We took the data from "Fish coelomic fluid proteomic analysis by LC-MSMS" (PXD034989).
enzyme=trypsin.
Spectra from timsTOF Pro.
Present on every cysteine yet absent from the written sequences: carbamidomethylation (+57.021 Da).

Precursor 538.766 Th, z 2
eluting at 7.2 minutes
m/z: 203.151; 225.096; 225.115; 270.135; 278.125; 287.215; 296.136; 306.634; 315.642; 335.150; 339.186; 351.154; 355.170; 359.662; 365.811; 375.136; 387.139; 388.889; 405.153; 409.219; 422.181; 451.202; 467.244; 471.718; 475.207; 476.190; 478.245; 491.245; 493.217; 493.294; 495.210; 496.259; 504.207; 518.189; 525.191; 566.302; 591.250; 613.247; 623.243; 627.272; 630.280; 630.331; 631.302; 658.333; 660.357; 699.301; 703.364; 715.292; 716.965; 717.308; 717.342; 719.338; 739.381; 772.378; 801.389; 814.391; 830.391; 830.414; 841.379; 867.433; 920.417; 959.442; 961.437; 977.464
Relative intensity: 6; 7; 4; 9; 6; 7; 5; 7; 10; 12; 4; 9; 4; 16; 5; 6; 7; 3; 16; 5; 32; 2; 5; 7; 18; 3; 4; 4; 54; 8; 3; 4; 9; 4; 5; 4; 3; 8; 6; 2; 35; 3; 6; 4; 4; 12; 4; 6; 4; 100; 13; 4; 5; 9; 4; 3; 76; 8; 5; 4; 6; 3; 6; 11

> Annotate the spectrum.
335.150	y2+ +CR
422.181	y3+ +S
493.217	y4+ +A
630.280	y5+ +H
315.642	y5++
717.308	y6+ +S
830.391	y7+ +L
977.464	y8+ +F
405.153	y3-NH3+
475.207	y4-H2O+
476.190	y4-NH3+
613.247	y5-NH3+
306.634	y5-H2O++
699.301	y6-H2O+
959.442	y8-H2O+
566.302	b5-H2O+
225.096	internal SH
278.125	internal SHA-H2O
296.136	internal SHA
409.219	internal LSHA

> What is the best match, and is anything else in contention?
VFLSHASCR [secure]

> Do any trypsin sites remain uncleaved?
No site was missed.

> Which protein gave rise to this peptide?
LOW QUALITY PROTEIN: complement C3-like (LOC113040521, A0A6P6J9S6, Carassius auratus), residues 1731 to 1739.

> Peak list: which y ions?
y2, y3, y4, y5, y6, y7 and y8.